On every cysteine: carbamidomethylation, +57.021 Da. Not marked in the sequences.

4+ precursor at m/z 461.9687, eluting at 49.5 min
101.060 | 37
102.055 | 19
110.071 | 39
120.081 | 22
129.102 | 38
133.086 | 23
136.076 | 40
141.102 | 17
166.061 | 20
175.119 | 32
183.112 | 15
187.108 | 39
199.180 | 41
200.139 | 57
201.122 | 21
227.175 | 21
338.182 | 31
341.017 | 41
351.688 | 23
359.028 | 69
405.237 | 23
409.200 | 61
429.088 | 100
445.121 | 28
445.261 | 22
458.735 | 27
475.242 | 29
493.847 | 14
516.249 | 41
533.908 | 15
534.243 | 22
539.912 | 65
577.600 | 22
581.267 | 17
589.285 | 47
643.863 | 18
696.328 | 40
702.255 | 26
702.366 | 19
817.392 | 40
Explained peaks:
175.119,y1 +R
338.182,y2 +Y
475.242,y3 +H
589.285,y4 +N
702.366,y5 +L
351.688,y5²⁺
817.392,y6 +D
409.200,y6²⁺
458.735,y7²⁺ +V
516.249,y8²⁺ +D
539.912,y13³⁺
577.600,y14³⁺ +L
200.139,a2
102.055,immonium E
110.071,immonium H
136.076,immonium Y
Putative IDs:
1) NLDRDAEDVDLNHYR	firm
Chemical formula: C76H117N25O29 | Mass error: +0.4 ppm | Share of listed intensity explained: 45% | Bond coverage: 10 of 14 | Order not fixed by the main ion series: D3-E7

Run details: Source organism: Homo sapiens. The sample: clinical group: acute myeloid leukemia; method: Q Exactive LC-MS/MS. MS/MS fragmentation: HCD.